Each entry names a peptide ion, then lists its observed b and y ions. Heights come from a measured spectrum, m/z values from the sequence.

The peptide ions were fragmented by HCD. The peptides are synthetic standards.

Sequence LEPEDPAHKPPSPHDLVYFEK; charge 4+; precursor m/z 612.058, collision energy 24
147.11(9) <y1>
243.13(185) <b2>
276.16(2) <y2>
469.23(2) <b4>
476.91(4) <y12^3>
519.61(2) <y13^3>
565.29(4) <y14^3>
574.29(10) <y9^2>
586.29(5) <y4>
606.31(40) <b11^2>
617.81(5) <y10^2>
621.32(73) <y16^3>
659.67(35) <y17^3>
702.68(17) <y18^3>
714.86(52) <y12^2>
724.02(4) <b19^3>
735.03(1000) <y19^3>
778.05(17) <y20^3>
778.91(10) <y13^2>
798.44(5) <y6>
847.44(3) <y14^2>
913.47(5) <y7>
931.48(24) <y16^2>
989.00(10) <y17^2>
1053.52(2) <y18^2>

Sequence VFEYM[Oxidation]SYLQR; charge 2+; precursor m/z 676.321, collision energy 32
175.12(269) <y1>
247.14(937) <b2>
303.18(272) <y2>
376.19(297) <b3>
407.20(56) <y6^2>
416.26(312) <y3>
488.73(141) <y7^2>
539.25(32) <b4>
579.32(276) <y4>
626.79(43) <y9^2>
666.36(1000) <y5>
773.32(11) <b6>
813.39(512) <y6>
976.46(766) <y7>
1105.50(787) <y8>
1252.57(120) <y9>

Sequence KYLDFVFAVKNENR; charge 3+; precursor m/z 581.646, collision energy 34
175.12(216) <y1>
266.63(4) <y4^2>
289.16(481) <y2>
292.17(142) <b2>
330.67(314) <y5^2>
334.18(16) <b5^2>
380.21(185) <y6^2>
383.71(23) <b6^2>
405.25(85) <b3>
415.73(159) <y7^2>
418.20(153) <y3>
457.24(36) <b7^2>
489.26(429) <y8^2>
492.76(10) <b8^2>
520.28(115) <b4>
532.25(1000) <y4>
538.80(172) <y9^2>
612.33(243) <y10^2>
660.34(945) <y5>
667.34(176) <b5>
669.84(315) <y11^2>
726.39(459) <y12^2>
727.89(8) <b12^2>
759.41(513) <y6>
766.41(292) <b6>
807.92(318) <y13^2>
830.45(575) <y7>
913.48(110) <b7>
977.52(709) <y8>
984.52(116) <b8>
1076.58(159) <y9>
1083.59(38) <b9>
1223.65(58) <y10>
1338.68(92) <y11>

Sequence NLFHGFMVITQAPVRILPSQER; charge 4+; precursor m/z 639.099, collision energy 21
175.12(37) <y1>
228.13(65) <b2>
308.66(63) <y5^2>
424.20(54) <b7^2>
473.73(157) <b8^2>
498.95(177) <y13^3>
519.25(29) <y4>
530.28(181) <b9^2>
536.65(73) <y14^3>
571.31(78) <b15^3>
580.80(198) <b10^2>
597.85(495) <y10^2>
613.35(58) <y16^3>
616.30(335) <y5>
633.37(606) <y11^2>
644.83(72) <b11^2>
680.35(122) <b12^2>
697.40(479) <y12^2>
716.35(71) <b6>
747.92(1000) <y13^2>
776.09(91) <y20^3>
804.47(454) <y14^2>
847.39(167) <b7>
854.00(93) <y15^2>
856.46(58) <b15^2>
913.00(79) <b16^2>
946.46(373) <b8>
1059.54(93) <b9>

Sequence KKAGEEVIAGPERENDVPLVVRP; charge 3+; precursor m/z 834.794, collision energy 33
116.07(26) <y1>
129.10(625) <b2^2>
257.20(117) <b2>
272.17(35) <y2>
328.23(69) <b3>
371.24(46) <y3>
643.34(46) <b6>
647.37(85) <y11^2>
680.45(127) <y6>
742.41(49) <b7>
779.51(364) <y7>
788.93(135) <y14^2>
824.44(209) <y15^2>
862.43(87) <b16^2>
880.99(179) <y16^2>
930.52(114) <y17^2>
995.04(165) <y18^2>
1059.56(50) <y19^2>
1088.07(314) <y20^2>
1123.59(1000) <y21^2>
1187.64(150) <y22^2>

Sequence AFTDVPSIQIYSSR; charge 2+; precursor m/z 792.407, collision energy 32
175.12(14) <y1>
219.11(174) <b2>
262.15(7) <y2>
320.16(36) <b3>
349.18(22) <y3>
433.74(1) <y7^2>
435.19(128) <b4>
512.25(45) <y4>
525.78(79) <y9^2>
534.26(35) <b5>
575.32(9) <y10^2>
625.33(37) <y5>
718.34(2) <b7>
753.39(65) <y6>
831.42(2) <b8>
866.47(25) <y7>
953.51(49) <y8>
1050.56(1000) <y9>
1149.63(49) <y10>
1264.65(43) <y11>
1365.70(37) <y12>

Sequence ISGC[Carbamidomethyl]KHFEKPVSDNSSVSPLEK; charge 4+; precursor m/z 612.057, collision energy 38
147.11(227) <y1>
201.12(156) <b2>
243.65(106) <y4^2>
258.14(446) <b3>
276.16(422) <y2>
287.17(38) <y5^2>
336.70(6) <y6^2>
389.24(171) <y3>
415.70(12) <b7^2>
418.18(31) <b4>
457.57(14) <b12^3>
480.22(24) <b8^2>
486.29(1000) <y4>
495.91(25) <b13^3>
533.92(10) <b14^3>
544.27(42) <b9^2>
546.27(30) <b5>
573.32(712) <y5>
592.80(22) <b10^2>
642.33(42) <b11^2>
672.39(238) <y6>
679.84(20) <y13^2>
683.33(26) <b6>
685.85(40) <b12^2>
743.36(56) <b13^2>
759.42(219) <y7>
767.04(7) <b21^3>
778.05(33) <y21^3>
800.38(35) <b14^2>
830.40(47) <b7>
843.90(14) <b15^2>
846.46(66) <y8>
887.41(38) <b16^2>
950.48(11) <y17^2>
959.44(55) <b8>
960.50(51) <y9>
1075.53(22) <y10>
1087.54(34) <b9>
1162.56(52) <y11>
1261.63(13) <y12>
1358.68(22) <y13>

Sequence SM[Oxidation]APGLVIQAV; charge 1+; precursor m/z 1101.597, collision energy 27
235.07(54) <b2>
306.11(97) <b3>
317.18(49) <y3>
403.16(9) <b4>
430.27(48) <y4>
460.19(61) <b5>
529.33(35) <y5>
573.27(432) <b6>
642.42(10) <y6>
672.34(1000) <b7>
785.42(564) <b8>
796.49(898) <y8>
867.53(241) <y9>
913.48(275) <b9>
984.52(315) <b10>

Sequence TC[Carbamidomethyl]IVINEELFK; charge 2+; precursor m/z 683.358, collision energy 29
147.11(428) <y1>
262.09(1000) <b2>
294.18(166) <y2>
375.17(484) <b3>
407.27(66) <y3>
474.24(147) <b4>
536.31(75) <y4>
665.35(169) <y5>
779.39(319) <y6>
830.41(54) <b7>
892.48(598) <y7>
991.55(636) <y8>
1104.63(468) <y9>

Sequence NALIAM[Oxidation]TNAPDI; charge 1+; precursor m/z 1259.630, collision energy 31
186.09(167) <b2>
299.17(1000) <b3>
344.18(531) <y3>
412.26(459) <b4>
415.22(201) <y4>
483.29(321) <b5>
630.33(322) <b6>
731.38(240) <b7>
916.46(369) <b9>

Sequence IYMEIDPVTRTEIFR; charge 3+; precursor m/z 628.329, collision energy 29
175.12(30) <y1>
277.15(175) <b2>
322.19(5) <y2>
408.20(17) <b3>
435.27(17) <y3>
511.29(5) <y8^2>
537.24(14) <b4>
559.82(605) <y9^2>
617.33(112) <y10^2>
673.88(181) <y11^2>
738.40(341) <y12^2>
803.92(1000) <y13^2>
885.45(311) <y14^2>